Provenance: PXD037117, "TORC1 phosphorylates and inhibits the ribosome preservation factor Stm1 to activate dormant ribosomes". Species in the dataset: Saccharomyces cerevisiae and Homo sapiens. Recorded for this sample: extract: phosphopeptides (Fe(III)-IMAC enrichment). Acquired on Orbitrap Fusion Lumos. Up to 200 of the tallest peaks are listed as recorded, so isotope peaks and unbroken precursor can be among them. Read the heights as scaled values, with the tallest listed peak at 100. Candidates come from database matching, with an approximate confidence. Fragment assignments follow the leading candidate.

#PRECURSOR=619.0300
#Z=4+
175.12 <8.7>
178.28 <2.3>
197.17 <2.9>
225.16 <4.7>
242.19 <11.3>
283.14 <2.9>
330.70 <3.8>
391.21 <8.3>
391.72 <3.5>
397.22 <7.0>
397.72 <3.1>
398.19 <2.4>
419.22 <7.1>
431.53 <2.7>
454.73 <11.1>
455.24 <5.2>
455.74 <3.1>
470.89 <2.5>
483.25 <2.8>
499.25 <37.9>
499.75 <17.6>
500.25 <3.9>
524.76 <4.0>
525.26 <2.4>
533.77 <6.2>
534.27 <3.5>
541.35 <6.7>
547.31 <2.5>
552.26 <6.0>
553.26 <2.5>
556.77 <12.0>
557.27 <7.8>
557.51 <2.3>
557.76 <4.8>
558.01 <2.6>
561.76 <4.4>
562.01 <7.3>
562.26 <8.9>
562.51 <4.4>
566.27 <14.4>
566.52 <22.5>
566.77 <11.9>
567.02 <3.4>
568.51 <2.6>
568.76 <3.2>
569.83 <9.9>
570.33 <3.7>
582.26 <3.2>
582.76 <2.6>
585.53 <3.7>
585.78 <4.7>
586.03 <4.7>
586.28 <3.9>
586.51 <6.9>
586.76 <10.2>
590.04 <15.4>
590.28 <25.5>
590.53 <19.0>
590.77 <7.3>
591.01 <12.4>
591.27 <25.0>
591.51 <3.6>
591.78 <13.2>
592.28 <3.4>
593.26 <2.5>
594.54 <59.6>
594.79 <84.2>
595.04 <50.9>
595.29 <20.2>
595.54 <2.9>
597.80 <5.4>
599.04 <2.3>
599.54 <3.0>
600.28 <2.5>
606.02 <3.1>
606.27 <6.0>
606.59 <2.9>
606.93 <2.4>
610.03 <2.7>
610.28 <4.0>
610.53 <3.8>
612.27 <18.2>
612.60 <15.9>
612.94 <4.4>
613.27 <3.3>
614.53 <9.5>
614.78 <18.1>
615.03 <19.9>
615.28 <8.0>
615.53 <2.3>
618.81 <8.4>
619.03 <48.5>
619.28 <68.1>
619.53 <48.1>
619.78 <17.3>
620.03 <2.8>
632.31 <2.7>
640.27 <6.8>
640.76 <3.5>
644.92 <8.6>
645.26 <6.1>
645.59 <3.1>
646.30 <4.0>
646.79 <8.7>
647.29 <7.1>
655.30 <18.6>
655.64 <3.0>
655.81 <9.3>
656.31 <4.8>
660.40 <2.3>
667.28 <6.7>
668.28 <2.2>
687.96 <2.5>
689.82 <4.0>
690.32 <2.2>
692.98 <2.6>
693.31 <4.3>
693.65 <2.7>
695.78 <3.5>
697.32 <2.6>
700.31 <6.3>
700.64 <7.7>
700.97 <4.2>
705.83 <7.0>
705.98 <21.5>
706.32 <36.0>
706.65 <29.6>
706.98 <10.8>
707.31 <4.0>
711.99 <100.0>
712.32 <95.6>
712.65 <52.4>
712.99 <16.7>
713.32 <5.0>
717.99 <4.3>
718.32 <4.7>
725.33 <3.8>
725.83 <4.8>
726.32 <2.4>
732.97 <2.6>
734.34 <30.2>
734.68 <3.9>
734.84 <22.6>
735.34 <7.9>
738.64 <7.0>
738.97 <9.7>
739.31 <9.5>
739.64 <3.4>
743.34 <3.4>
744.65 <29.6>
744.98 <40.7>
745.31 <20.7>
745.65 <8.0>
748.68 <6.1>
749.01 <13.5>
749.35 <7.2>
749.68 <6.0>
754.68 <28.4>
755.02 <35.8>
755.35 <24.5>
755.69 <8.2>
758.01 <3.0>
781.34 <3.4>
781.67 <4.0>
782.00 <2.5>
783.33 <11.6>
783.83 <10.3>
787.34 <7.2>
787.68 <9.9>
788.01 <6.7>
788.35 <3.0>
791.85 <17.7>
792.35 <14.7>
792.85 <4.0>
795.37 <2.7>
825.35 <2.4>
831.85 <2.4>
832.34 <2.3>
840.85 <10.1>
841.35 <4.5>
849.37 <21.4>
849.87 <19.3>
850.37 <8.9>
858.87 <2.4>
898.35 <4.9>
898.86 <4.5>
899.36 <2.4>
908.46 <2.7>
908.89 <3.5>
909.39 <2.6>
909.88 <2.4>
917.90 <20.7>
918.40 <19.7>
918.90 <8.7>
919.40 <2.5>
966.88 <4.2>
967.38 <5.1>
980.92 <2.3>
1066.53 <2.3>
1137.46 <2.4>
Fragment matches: 175.12 y1 | 391.21 y7^2 | 499.25 y9^2 | 556.77 y10^2 | 640.27 y11^2 | 783.33 y14^2 | 840.85 y15^2 | 898.35 y16^2 | 966.88 y17^2 | 644.92 y17^3 | 744.65 y20^3 | 787.34 y21^3 | 590.77 y21^4 | 242.19 b2 | 541.35 b5 | 397.22 b7^2 | 908.46 b8 | 454.73 b8^2 | 483.25 b9^2 | 1066.53 b10 | 533.77 b10^2 | 597.80 b11^2 | 591.27 y11-H3PO4^2 | 655.30 y12-H3PO4^2 | 695.78 y12-NH3^2 | 705.83 y13-H3PO4^2 | 734.34 y14-H3PO4^2 | 791.85 y15-H3PO4^2 | 831.85 y15-H2O^2 | 849.37 y16-H3PO4^2 | 917.90 y17-H3PO4^2 | 225.16 b2-NH3 | 660.40 b6-H2O | 330.70 b6-H2O^2 | 524.76 b10-H2O^2 | 632.31 b12-H3PO4^2 | 689.82 b13-H3PO4^2 | 594.54 precursor-H3PO4^4 | 614.53 precursor-H2O^4 | 614.78 precursor-NH3^4 | 619.03 precursor^4 | 391.72 y7^2+i | 397.72 b7^2+i | 455.24 b8^2+i | 455.74 b8^2+2i | 499.75 y9^2+i | 500.25 y9^2+2i | 525.26 b10-H2O^2+i | 534.27 b10^2+i | 557.27 y10^2+i | 557.76 y10^2+2i | 591.01 y21^4+i | 591.78 y11-H3PO4^2+i | 592.28 y11-H3PO4^2+2i | 594.79 precursor-H3PO4^4+i | 595.04 precursor-H3PO4^4+2i | 595.29 precursor-H3PO4^4+3i | 615.03 precursor-NH3^4+i | 615.28 precursor-NH3^4+2i | 615.53 precursor-NH3^4+3i | 619.28 precursor^4+i | 619.53 precursor^4+2i | 619.78 precursor^4+3i | 640.76 y11^2+i | 645.26 y17^3+i | 645.59 y17^3+2i | 655.81 y12-H3PO4^2+i | 656.31 y12-H3PO4^2+2i | 690.32 b13-H3PO4^2+i | 734.84 y14-H3PO4^2+i | 735.34 y14-H3PO4^2+2i | 744.98 y20^3+i | 745.31 y20^3+2i | 745.65 y20^3+3i | 783.83 y14^2+i | 787.68 y21^3+i | 788.01 y21^3+2i | 788.35 y21^3+3i | 792.35 y15-H3PO4^2+i | 792.85 y15-H3PO4^2+2i | 832.34 y15-H2O^2+i | 841.35 y15^2+i | 849.87 y16-H3PO4^2+i | 850.37 y16-H3PO4^2+2i | 898.86 y16^2+i | 899.36 y16^2+2i | 918.40 y17-H3PO4^2+i | 918.90 y17-H3PO4^2+2i | 919.40 y17-H3PO4^2+3i | 967.38 y17^2+i
First choice: LKGNKHDDGTQS(ph)DSENAGAHRR, near certain
Share of listed intensity explained: 54%
Bond coverage: 13 of 21
Precursor neutral mass: 2472.091 Da
Stretches of unproven order: G3-K5, S14-E15, N16-R21